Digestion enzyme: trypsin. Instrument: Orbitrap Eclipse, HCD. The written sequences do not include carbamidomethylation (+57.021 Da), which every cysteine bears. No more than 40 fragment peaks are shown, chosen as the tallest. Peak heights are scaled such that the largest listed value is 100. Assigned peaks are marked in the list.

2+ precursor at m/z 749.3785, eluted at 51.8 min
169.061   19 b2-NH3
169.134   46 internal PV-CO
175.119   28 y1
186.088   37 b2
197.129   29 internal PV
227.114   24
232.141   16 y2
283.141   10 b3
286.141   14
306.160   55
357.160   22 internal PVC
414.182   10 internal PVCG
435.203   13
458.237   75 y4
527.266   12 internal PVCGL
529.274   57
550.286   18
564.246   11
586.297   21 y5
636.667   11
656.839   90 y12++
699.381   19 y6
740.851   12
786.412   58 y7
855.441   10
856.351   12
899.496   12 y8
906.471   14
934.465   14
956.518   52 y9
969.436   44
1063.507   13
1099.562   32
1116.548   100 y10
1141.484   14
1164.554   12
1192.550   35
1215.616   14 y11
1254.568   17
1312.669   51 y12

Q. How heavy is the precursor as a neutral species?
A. M = (m/z − 1.00728) × 2 = 1496.742 Da.

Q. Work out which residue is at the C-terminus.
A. Arginine, written R.

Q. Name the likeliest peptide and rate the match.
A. GQPVCGLSLQPEGR (99%)
Likely interfering peptide: SRLGDLYEEEMR, 2+, precursor 749.36. Ions: y2 306.160, y3 435.203, b5 529.274, y4 564.246, y6 856.351, b8 934.465, y7 969.436, b9 1063.507, y9 1141.484, b10 1192.550, y10 1254.568